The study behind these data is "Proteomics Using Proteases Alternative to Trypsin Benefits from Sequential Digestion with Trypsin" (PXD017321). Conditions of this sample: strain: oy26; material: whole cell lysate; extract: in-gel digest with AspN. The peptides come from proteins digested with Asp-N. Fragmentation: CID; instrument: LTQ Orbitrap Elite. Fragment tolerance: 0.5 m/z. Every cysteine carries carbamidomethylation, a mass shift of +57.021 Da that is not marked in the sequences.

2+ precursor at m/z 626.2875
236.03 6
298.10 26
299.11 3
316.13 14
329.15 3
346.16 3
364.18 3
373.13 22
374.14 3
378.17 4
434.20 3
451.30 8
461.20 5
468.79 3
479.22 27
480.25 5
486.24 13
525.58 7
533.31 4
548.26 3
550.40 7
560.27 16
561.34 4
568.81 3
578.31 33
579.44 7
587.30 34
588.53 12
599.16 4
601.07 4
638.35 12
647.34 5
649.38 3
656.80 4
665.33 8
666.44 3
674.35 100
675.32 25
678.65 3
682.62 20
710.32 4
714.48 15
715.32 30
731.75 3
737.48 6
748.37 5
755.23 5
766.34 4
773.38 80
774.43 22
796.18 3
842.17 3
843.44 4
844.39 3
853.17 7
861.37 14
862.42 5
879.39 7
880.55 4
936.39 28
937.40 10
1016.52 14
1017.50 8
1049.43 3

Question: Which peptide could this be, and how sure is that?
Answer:
- DSLYVSTIHCG | almost certain, 99%

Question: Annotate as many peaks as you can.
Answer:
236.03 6 y2
298.10 26 b3-H2O
299.11 3 n/a
316.13 14 b3
329.15 3 n/a
346.16 3 n/a
364.18 3 n/a
373.13 22 y3
374.14 3 y3 M+1
378.17 4 n/a
434.20 3 n/a
451.30 8 a4
461.20 5 b4-H2O
468.79 3 y8++
479.22 27 b4
480.25 5 b4 M+1
486.24 13 y4
525.58 7 n/a
533.31 4 n/a
548.26 3 n/a
550.40 7 n/a
560.27 16 b5-H2O
561.34 4 b5-H2O M+1
568.81 3 y10++
578.31 33 b5
579.44 7 b5 M+1
587.30 34 y5
588.53 12 n/a
599.16 4 n/a
601.07 4 n/a
638.35 12 n/a
647.34 5 b6-H2O
649.38 3 n/a
656.80 4 n/a
665.33 8 b6
666.44 3 b6 M+1
674.35 100 y6
675.32 25 y6 M+1
678.65 3 n/a
682.62 20 n/a
710.32 4 n/a
714.48 15 n/a
715.32 30 n/a
731.75 3 n/a
737.48 6 n/a
748.37 5 b7-H2O
755.23 5 n/a
766.34 4 b7
773.38 80 y7
774.43 22 y7 M+1
796.18 3 n/a
842.17 3 n/a
843.44 4 n/a
844.39 3 n/a
853.17 7 n/a
861.37 14 b8-H2O
862.42 5 b8-H2O M+1
879.39 7 b8
880.55 4 b8 M+1
936.39 28 y8
937.40 10 y8 M+1
1016.52 14 b9
1017.50 8 b9 M+1
1049.43 3 y9

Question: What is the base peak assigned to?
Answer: Assignment for m/z 674.35: y6, i.e. the last 6 residues (STIHCG), charge 1+.

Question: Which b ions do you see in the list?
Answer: b3, b4, b5, b6, b7, b8 and b9.

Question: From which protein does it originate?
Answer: tRNA-aminoacylation cofactor arc1 (SPAC30C2.04, Q9P6K7), residues 299 to 309.

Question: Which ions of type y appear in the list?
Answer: y2, y3, y4, y5, y6, y7, y8, y9 and y10.